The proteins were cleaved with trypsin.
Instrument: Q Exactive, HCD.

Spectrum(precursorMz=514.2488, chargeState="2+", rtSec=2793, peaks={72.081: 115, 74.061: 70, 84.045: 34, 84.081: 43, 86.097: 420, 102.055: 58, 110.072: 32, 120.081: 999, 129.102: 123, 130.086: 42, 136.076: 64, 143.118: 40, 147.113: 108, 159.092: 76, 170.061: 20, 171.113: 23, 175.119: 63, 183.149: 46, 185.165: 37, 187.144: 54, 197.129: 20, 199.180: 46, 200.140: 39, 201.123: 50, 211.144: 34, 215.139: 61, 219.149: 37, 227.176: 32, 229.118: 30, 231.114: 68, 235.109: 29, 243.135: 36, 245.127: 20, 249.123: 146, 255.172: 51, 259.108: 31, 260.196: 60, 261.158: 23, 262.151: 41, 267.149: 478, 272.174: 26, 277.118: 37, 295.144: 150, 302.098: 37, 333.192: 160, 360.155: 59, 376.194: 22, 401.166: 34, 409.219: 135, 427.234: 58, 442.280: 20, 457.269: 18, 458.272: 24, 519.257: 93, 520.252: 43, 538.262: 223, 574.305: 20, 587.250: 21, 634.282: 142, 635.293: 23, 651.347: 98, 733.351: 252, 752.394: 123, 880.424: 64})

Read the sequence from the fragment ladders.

The neutral mass is 1026.483 Da for the 2+ precursor at m/z 514.2488.

The y-ion series, read from the C-terminus, with a start of 19.018 (water plus a proton):
y1 147.113: +128.095 = K
y2 333.192: +186.079 = W
y? 519.257: +186.065 = a gap (could be W, or A + D, or E + G, in either order)
y? 634.282: +115.025 = D
y? 733.351: +99.069 = V
y? 880.424: +147.073 = F
MH+ minus the last y ion: 147.07 = F

These singly charged ions give only part of the sequence: FFVD<186.065>WK.

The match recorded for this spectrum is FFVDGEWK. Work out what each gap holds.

186.065 Da is GE, whose residues add up to 186.064.
The peptide's calculated mass is 1026.481 Da.

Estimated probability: 0.99
Explained peaks: 120.08: imm. F | 267.15: a2 | 733.35: y6 | 333.19: y2 | 295.14: b2 | 634.28: y5 | 129.10: y1-H2O | 72.08: imm. V | 147.11: y1 | 519.26: y4 | 159.09: imm. W | 880.42: y7 | 102.06: imm. E | 84.08: imm. K-NH3 | 130.09: y1-NH3 | 302.10: int. DGE | 401.17: int. VDGE | 84.05: imm. E-H2O
Probably mixed in: EFTLEFSR, charge 2, m/z 514.76; its peaks: 175.12: y1 | 262.15: y2 | 277.12: b2 | 409.22: y3 | 538.26: y4 | 651.35: y5 | 752.39: y6